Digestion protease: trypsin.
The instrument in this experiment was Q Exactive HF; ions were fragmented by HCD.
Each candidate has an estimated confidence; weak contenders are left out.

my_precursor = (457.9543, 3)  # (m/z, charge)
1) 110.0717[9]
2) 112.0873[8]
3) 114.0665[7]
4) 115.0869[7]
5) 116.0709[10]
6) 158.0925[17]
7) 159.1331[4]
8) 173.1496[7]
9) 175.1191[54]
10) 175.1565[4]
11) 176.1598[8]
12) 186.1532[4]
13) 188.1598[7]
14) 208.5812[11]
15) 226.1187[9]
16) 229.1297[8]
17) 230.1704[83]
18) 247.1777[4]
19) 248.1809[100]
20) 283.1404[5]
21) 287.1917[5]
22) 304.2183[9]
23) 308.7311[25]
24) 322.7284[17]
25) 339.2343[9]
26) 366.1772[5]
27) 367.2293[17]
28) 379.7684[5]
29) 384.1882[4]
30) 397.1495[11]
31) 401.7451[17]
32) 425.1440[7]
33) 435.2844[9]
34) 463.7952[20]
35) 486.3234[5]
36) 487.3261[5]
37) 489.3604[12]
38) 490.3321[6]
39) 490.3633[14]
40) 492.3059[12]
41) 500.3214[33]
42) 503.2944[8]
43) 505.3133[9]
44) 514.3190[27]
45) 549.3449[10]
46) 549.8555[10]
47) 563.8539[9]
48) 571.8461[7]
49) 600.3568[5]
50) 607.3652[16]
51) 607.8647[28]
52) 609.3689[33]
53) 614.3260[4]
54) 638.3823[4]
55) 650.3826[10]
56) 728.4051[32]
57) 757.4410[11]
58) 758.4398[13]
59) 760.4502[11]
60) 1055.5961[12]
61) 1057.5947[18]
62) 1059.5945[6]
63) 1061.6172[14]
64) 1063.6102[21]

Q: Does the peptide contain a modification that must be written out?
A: Yes; a TMT 6/10/11-plex tag on the N-terminus and a TMT 6/10/11-plex tag on K2.

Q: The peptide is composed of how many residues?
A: Its length is 9 residues.

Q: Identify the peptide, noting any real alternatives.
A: (tmt)-GK(tmt)PQGTVAR
Posterior probability: 99%

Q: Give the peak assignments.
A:
- y1, 175.1191
- y5, 503.2944
- y7, 728.4051
- b1, 287.1917
- b2^2, 322.7284
- b4^2, 435.2844
- b5^2, 463.7952
- b6^2, 514.3190
- b7^2, 563.8539
- y1-NH3, 158.0925
- y2-NH3, 229.1297
- y6-NH3, 614.3260
- b6-H2O^2, 505.3133
- internal-PQG, 283.1404
- internal-PQGT, 384.1882
- imm(R-NH3), 112.0873
- cleaved tag, 230.1704

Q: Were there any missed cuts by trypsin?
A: No missed cleavages.

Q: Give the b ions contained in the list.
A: b1, b2, b4, b5, b6 and b7.